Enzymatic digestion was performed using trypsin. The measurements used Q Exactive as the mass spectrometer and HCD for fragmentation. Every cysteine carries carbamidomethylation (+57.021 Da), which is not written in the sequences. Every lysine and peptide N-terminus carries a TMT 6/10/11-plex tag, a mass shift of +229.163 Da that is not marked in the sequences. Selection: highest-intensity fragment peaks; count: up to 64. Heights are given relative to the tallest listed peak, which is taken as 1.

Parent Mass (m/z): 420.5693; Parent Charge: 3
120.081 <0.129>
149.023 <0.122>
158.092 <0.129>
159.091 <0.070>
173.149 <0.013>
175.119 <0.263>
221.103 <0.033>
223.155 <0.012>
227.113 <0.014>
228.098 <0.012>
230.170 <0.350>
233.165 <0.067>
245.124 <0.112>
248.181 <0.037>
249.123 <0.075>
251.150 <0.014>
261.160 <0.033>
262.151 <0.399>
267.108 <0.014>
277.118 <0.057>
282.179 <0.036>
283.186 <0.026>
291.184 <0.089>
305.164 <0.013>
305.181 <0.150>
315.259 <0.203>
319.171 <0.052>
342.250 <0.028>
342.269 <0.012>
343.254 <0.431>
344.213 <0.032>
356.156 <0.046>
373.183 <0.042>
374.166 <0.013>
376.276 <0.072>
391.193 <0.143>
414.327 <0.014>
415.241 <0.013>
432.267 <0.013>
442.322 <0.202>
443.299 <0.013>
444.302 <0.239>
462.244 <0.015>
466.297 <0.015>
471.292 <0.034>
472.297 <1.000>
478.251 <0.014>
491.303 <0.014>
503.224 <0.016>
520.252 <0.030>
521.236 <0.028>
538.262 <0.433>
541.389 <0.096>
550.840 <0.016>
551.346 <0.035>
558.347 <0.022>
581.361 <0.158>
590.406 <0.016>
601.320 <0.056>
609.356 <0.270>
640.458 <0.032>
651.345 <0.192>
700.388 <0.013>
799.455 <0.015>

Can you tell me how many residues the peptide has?
8 residues long.

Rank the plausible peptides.
LEHLFESR
Certainty: almost certain

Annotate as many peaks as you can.
120.081 → immonium F
158.092 → y1-NH3
175.119 → y1
223.155 → int. HL-CO
230.170 → cleaved tag
233.165 → int. LF-CO
245.124 → y2-NH3
249.123 → int. FE-CO
251.150 → int. HL
261.160 → int. LF
262.151 → y2
267.108 → int. EH
277.118 → int. FE
305.181 → b3^2
315.259 → a1
343.254 → b1
373.183 → y3-H2O
374.166 → y3-NH3
391.193 → y3
444.302 → a2
472.297 → b2
520.252 → y4-H2O
521.236 → y4-NH3
538.262 → y4
581.361 → a3
609.356 → b3
651.345 → y5

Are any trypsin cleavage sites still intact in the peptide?
No missed sites.